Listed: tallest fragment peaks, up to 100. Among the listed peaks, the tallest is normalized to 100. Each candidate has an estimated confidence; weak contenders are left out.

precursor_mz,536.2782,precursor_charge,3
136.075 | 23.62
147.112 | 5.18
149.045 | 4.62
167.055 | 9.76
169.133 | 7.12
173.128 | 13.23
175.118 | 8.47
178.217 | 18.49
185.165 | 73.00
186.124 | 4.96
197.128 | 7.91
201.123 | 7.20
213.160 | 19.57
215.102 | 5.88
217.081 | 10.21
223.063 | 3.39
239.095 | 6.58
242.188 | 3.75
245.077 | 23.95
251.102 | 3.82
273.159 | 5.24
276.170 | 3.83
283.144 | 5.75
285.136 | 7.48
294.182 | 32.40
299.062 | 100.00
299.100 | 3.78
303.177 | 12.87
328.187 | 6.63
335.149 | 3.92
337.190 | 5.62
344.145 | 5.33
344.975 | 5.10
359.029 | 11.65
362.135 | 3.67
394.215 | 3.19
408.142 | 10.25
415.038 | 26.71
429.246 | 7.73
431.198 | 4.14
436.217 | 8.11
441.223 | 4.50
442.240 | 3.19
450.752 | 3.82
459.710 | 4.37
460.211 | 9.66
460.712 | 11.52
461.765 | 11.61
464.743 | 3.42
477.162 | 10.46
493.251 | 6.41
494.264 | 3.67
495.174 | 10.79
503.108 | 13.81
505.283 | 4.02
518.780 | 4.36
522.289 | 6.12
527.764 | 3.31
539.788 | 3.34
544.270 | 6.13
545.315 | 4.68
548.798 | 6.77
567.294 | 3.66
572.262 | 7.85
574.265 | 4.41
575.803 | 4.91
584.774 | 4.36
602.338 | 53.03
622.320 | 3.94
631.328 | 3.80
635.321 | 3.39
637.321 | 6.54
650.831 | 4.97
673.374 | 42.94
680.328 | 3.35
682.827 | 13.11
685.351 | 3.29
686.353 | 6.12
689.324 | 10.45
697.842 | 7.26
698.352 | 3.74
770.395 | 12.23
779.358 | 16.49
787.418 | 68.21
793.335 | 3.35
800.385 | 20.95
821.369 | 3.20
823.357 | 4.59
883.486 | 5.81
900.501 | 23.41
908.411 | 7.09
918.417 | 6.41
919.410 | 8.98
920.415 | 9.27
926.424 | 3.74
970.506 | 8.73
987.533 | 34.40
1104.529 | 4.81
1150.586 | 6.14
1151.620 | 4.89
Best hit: LVDEYSLNAGK[GG]QR, 0.99
Calculated mass: 1605.8111 Da; Error: +1.0 ppm; Explained intensity: 49%; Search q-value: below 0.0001; Protein: Hexokinase-1 (HK1, P19367); Position in protein: 728-740
Matched peaks:
175.12  y1
303.18  y2
545.32  y3
273.16  y3²⁺
602.34  y4
673.37  y5
337.19  y5²⁺
787.42  y6
394.22  y6²⁺
900.50  y7
450.75  y7²⁺
987.53  y8
494.26  y8²⁺
1150.59  y9
575.80  y9²⁺
697.84  y11²⁺
213.16  b2
328.19  b3
770.40  y6-NH3
883.49  y7-NH3
442.24  y7-NH3²⁺
970.51  y8-NH3
567.29  y9-NH3²⁺
689.32  b6-H2O
185.17  a2
173.13  SL-CO internal
201.12  SL internal
215.10  VD internal
217.08  DE-CO internal
245.08  DE internal
251.10  YS internal
344.15  VDE internal
408.14  DEY internal
495.17  DEYS internal
136.08  Imm-Y

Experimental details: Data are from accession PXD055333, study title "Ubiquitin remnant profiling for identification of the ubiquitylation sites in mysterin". The material is from Homo sapiens. The sample: strain: HEK293T; material: cells; genotype: mysterin wild type overexpression; extract: K-ε-GG ubiquitin remnant peptide enrichment. Digest: trypsin. Precursors were fragmented using HCD; instrument: Orbitrap Fusion Lumos.